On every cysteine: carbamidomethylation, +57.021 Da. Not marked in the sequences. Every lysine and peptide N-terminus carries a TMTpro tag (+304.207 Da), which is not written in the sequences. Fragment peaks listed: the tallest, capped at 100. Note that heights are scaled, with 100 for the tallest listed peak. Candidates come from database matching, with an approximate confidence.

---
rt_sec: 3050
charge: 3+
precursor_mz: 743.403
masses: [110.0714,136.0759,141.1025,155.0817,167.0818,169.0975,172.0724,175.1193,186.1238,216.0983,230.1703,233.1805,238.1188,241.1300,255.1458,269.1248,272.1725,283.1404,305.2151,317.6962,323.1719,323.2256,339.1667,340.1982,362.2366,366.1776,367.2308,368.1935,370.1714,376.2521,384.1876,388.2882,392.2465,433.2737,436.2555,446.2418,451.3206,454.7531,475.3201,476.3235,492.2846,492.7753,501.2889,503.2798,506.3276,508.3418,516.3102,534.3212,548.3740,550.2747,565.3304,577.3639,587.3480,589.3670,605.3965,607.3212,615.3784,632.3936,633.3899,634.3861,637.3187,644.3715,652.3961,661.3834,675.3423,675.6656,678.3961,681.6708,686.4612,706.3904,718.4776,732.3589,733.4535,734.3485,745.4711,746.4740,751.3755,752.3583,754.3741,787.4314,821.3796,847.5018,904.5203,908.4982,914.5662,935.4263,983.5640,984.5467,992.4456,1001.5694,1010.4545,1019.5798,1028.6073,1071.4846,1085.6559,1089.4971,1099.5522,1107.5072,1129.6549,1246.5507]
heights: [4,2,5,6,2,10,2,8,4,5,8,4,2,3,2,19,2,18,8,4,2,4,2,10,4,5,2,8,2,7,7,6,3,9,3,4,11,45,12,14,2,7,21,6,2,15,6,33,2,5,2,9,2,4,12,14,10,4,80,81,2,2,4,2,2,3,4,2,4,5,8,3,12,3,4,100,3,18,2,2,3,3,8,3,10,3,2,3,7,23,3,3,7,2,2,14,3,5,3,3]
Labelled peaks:
* 746.4740 = b5
* 634.3861 = y4-H3PO4
* 633.3899 = b4
* 534.3212 = b3
* 1001.5694 = y8-H3PO4
* 501.2889 = y8-H3PO4++
* 269.1248 = int PGN
* 283.1404 = int PAN
* 508.3418 = y2
* 733.4535 = y5-H3PO4
* 605.3965 = a4
* 451.3206 = y1
* 615.3784 = b4-H2O
* 169.0975 = int PA
* 914.5662 = b7
* 577.3639 = y3-H3PO4
* 433.2737 = b2
* 718.4776 = a5
* 368.1935 = int PGNV
* 904.5203 = y7-H3PO4
* 305.2151 = whole tag
* 384.1876 = int PANT
* 1028.6073 = b8
* 516.3102 = b3-H2O
* 155.0817 = int PG
* 216.0983 = int NT
* 550.2747 = y8++
* 141.1025 = int PA-CO
* 317.6962 = y4-H3PO4++
* 362.2366 = b1
* 1099.5522 = y8
* 732.3589 = y4
* 847.5018 = y6-H3PO4
* 1129.6549 = b9
* 506.3276 = a3
* 675.3423 = y3
* 367.2308 = y5-H3PO4++
* 172.0724 = int GN
* 370.1714 = int NTPG
Candidates:
1. GATVLPANTPGNVGS(+79.97)GK | 0.99
Mods: phosphorylation on S15 | Formula: C81[13C]14H161N22[15N]4O32P | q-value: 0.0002 | Protein match: Oxysterol-binding protein 1 (OSBP, P22059) | Position in protein: 324-340 | Protein's organism: Homo sapiens

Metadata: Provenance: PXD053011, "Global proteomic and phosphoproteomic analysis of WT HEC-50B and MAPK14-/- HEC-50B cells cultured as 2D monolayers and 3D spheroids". Sample organism: Homo sapiens. Protease: trypsin. These are HCD spectra acquired on Orbitrap Exploris 480.